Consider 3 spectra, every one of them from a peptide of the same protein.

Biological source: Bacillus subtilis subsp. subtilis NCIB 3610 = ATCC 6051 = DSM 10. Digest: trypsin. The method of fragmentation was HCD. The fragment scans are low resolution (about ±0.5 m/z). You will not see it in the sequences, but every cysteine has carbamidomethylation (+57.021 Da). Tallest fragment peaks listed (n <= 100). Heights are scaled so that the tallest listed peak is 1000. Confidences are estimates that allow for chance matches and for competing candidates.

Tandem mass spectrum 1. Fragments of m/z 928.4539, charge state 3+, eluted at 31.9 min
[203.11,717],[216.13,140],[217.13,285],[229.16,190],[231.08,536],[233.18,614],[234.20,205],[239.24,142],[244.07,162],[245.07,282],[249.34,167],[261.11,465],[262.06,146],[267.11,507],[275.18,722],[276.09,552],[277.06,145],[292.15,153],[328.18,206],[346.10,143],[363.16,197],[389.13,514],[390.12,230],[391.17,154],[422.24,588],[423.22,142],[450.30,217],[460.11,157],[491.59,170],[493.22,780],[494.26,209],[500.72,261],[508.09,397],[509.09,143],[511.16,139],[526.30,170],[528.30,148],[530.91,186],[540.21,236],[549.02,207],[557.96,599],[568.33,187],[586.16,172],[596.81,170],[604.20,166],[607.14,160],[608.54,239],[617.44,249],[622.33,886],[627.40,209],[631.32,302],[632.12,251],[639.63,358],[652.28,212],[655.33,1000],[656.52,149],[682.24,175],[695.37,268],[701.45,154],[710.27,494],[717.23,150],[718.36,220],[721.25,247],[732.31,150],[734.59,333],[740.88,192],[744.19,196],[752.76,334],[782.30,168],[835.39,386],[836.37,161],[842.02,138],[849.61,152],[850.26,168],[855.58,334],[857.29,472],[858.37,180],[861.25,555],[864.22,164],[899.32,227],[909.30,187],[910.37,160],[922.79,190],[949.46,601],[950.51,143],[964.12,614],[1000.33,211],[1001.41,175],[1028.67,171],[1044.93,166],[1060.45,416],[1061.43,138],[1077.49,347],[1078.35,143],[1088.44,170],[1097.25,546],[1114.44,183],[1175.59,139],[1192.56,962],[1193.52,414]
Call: TTPYKHEPFTNFQDQNNVEAFKK, probability 99%
Annotated peaks: 1192.56 is y10+; 622.33 is y5+; 493.22 is y4+; 275.18 is y2+; 203.11 is b2+; 964.12 is y16++; 949.46 is y8+; 422.24 is y3+; 861.25 is y21+++; 1097.25 is y18++; 857.29 is b7+; 1193.52 is y10+ isotope; 835.39 is y7+; 1077.49 is y9+; 734.59 is y12++; 494.26 is y4+ isotope; 858.37 is b7+ isotope; 1028.67 is y17++; 596.81 is y10++; 836.37 is y7+ isotope; 732.31 is b12++; 950.51 is y8+ isotope; 1078.35 is y9+ isotope; 423.22 is y3+ isotope; 842.02 is y14++

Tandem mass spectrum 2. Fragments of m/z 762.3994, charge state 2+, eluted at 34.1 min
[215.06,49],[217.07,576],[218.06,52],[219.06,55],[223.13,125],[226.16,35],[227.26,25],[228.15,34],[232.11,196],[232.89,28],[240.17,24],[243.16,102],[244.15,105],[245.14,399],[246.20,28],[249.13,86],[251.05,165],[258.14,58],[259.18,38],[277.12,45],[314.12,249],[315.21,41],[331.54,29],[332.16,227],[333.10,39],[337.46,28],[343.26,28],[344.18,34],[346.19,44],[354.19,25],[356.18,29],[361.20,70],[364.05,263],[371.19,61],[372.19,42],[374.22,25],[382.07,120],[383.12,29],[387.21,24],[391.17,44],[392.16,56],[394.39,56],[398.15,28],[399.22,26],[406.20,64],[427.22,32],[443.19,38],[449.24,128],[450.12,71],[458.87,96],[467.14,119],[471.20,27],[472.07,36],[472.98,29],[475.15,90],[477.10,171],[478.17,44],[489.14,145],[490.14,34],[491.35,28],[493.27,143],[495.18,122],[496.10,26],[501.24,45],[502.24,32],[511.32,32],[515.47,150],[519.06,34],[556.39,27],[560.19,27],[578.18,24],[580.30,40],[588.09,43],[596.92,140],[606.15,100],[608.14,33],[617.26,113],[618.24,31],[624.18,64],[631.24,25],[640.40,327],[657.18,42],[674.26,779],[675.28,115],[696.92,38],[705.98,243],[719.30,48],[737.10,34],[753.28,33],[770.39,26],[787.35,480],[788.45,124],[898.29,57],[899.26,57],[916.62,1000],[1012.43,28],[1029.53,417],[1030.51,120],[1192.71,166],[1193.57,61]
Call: IMSYIEIGKQEGR, probability 99%
Annotated peaks: 916.62 is y8+; 674.26 is y6+; 217.07 is a2+; 787.35 is y7+; 1029.53 is y9+; 245.14 is b2+; 640.40 is y11++; 314.12 is b3-H2O+; 705.98 is y12++; 332.16 is b3+; 232.11 is y2+; 477.10 is b4-H2O+; 1192.71 is y10+; 515.47 is y9++; 489.14 is y4+; 596.92 is y10++; 788.45 is y7+ isotope; 495.18 is b4+; 1030.51 is y9+ isotope; 467.14 is a4+; 675.28 is y6+ isotope; 617.26 is y5+; 458.87 is y8++; 361.20 is y3+; 1193.57 is y10+ isotope; 215.06 is y2-NH3+; 719.30 is b6-H2O+; 478.17 is b4-H2O+ isotope; 580.30 is a5+; 490.14 is y4+ isotope; 344.18 is y3-NH3+; 608.14 is b5+; 618.24 is y5+ isotope; 471.20 is y4-H2O+; 770.39 is y7-NH3+; 496.10 is b4+ isotope

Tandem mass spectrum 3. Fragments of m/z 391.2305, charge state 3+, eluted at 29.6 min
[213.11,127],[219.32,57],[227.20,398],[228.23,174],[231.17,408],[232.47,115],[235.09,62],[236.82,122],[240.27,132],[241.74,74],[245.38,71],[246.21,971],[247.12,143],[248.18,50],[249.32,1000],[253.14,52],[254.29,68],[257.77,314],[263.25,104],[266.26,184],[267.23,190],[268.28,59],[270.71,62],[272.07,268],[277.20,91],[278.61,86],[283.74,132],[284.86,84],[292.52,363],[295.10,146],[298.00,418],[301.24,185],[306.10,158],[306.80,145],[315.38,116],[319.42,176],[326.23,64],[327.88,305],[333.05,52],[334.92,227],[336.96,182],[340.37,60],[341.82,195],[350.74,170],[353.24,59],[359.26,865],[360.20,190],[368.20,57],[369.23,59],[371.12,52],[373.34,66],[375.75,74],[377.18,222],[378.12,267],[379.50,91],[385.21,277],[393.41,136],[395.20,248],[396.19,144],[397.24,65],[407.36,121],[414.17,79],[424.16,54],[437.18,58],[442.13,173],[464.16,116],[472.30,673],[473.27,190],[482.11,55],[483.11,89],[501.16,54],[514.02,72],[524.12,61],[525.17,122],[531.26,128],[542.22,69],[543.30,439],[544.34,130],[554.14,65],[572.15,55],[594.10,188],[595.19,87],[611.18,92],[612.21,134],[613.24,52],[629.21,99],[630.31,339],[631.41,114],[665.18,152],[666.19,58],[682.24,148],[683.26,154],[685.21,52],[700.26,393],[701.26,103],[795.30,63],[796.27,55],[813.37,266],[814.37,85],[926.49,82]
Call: KHEFSALLVK, probability 90%
Annotated peaks: 246.21 is y2+; 359.26 is y3+; 472.30 is y4+; 543.30 is y5+; 700.26 is b6+; 630.31 is y6+; 385.21 is precursor-H2O+++; 378.12 is b3-NH3+; 813.37 is b7+; 395.20 is b3+; 377.18 is b3-H2O+; 473.27 is y4+ isotope; 360.20 is y3+ isotope; 350.74 is b6++; 682.24 is b6-H2O+; 544.34 is y5+ isotope; 236.82 is y4++; 525.17 is b4-NH3+; 407.36 is b7++; 464.16 is b8++; 631.41 is y6+ isotope; 701.26 is b6+ isotope; 629.21 is b5+; 814.37 is b7+ isotope; 926.49 is b8+; 542.22 is b4+

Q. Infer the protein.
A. 1-pyrroline-5-carboxylate dehydrogenase 2 (putC, P94391).

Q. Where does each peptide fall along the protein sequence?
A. TTPYKHEPFTNFQDQNNVEAFKK (2-24), KHEFSALLVK (112-121), IMSYIEIGKQEGR (371-383).

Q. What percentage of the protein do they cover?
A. Residues covered: 46; residues in the protein: 515; coverage: 9%.